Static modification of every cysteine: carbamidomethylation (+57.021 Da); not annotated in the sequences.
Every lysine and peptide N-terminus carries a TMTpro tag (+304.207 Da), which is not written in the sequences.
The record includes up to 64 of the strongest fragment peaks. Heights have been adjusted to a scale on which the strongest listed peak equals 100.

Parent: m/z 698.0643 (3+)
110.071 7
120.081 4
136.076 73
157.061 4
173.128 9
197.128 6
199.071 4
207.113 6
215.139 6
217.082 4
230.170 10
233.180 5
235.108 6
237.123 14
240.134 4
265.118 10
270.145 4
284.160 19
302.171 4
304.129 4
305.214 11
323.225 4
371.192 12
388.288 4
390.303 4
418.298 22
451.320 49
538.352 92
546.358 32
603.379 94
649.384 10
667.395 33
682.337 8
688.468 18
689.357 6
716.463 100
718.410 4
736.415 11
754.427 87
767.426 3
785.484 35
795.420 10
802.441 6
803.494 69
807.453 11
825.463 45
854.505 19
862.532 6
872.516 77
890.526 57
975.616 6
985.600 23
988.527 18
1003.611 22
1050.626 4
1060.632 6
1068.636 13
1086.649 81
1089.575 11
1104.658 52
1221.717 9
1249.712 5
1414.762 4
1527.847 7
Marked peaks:
m/z 716.463: b4
m/z 603.379: b3
m/z 538.352: y2
m/z 754.427: y4
m/z 1086.649: b8-18
m/z 872.516: b6-18
m/z 136.076: immonium Y
m/z 803.494: b5
m/z 890.526: b6
m/z 1104.658: b8
m/z 451.320: y1
m/z 825.463: y5
m/z 785.484: b5-18
m/z 667.395: y3
m/z 546.358: b2
m/z 985.600: b7-18
m/z 1003.611: b7
m/z 418.298: b1
m/z 284.160: int SLT-18
m/z 688.468: a4
m/z 988.527: y6
m/z 237.123: int TY-28
m/z 807.453: y5-18
m/z 305.214: cleaved tag
m/z 736.415: y4-18
m/z 1089.575: y7
m/z 265.118: int TY
m/z 649.384: y3-18
m/z 975.616: a7
m/z 197.128: int LT-18
m/z 235.108: int YA
m/z 207.113: int YA-28
m/z 215.139: int LT
m/z 862.532: a6
m/z 1249.712: b9-18
m/z 217.082: int SE
m/z 199.071: int SE-18
m/z 302.171: int SLT
m/z 390.303: a1
Proposed peptide: LQGLSSLTYASESK
Posterior probability: 0.99
Other possibilities: none found
Modified residues: only the fixed ones; Formula: C80[13C]14H156N18[15N]4O30; Mass error: +0.1 ppm; Share of listed intensity explained: 88%; Protein's organism: Rattus norvegicus; Order not shown by the fragments: none

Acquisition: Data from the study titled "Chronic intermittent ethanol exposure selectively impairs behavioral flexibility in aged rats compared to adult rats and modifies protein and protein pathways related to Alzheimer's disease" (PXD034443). Sample source (organism): Rattus norvegicus. Experimental condition: material: hippocampus; time: young adult (8 weeks old at start); tmt mix: ethanol gavage and water gavage rats; fraction: 13. Enzyme used for proteolysis: trypsin. Instrument used: Q Exactive HF.